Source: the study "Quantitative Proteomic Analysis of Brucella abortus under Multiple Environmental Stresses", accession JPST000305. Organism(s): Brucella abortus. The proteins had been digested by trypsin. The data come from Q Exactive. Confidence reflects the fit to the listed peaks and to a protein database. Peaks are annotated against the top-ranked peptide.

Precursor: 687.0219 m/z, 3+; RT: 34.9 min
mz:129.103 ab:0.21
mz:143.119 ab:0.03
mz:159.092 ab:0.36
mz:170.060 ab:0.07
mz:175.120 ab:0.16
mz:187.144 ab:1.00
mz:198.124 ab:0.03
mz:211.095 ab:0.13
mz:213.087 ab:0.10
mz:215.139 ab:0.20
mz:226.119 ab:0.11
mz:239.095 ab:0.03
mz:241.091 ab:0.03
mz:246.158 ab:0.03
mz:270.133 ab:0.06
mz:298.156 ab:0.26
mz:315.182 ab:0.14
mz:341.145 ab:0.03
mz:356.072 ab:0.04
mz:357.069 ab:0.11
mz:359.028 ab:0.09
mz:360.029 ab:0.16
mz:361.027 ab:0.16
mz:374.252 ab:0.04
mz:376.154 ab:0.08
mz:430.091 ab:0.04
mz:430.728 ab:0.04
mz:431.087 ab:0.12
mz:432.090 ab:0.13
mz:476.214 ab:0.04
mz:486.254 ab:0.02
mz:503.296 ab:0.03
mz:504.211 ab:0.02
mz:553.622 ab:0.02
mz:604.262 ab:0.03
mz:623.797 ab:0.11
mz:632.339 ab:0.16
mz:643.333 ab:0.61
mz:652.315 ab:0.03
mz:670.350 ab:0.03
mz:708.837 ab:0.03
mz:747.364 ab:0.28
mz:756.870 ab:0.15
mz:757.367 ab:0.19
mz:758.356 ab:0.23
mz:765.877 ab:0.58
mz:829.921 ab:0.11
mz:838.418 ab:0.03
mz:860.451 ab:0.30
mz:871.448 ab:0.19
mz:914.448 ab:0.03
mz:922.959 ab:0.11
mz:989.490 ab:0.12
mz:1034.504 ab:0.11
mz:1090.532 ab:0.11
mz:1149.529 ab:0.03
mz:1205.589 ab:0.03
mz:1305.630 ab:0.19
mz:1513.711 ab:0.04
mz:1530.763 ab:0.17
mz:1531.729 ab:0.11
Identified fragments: y1 at 175.120, y2 at 246.158, y3 at 374.252, y4 at 503.296, y5 at 632.339, y6 at 747.364, y7 at 860.451, y7(2+) at 430.728, y8 at 989.490, y9 at 1090.532, y11 at 1305.630, y13 at 1530.763, y13(2+) at 765.877, y14(2+) at 829.921, y15(2+) at 922.959, b2 at 215.139, y12-NH3(2+) at 708.837, y13-NH3 at 1513.711, y13-H2O(2+) at 756.870, y13-NH3(2+) at 757.367, y15-NH3(2+) at 914.448, a2 at 187.144, int PQ-CO at 198.124, int PQ at 226.119, int WK at 315.182, imm(W) at 159.092
Best candidate: TIWKPQTNTELDEEKAR (secure, 99%)
Chemical formula: C89H143N25O31 | Mass error: +2.8 ppm | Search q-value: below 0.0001 | Source protein: Probable transcriptional regulatory protein BruAb1_1702 (BruAb1_1702, Q57BG3) | Location: 198-214 | Stretches of unproven order: T1-I2, P5-Q6, T7-N8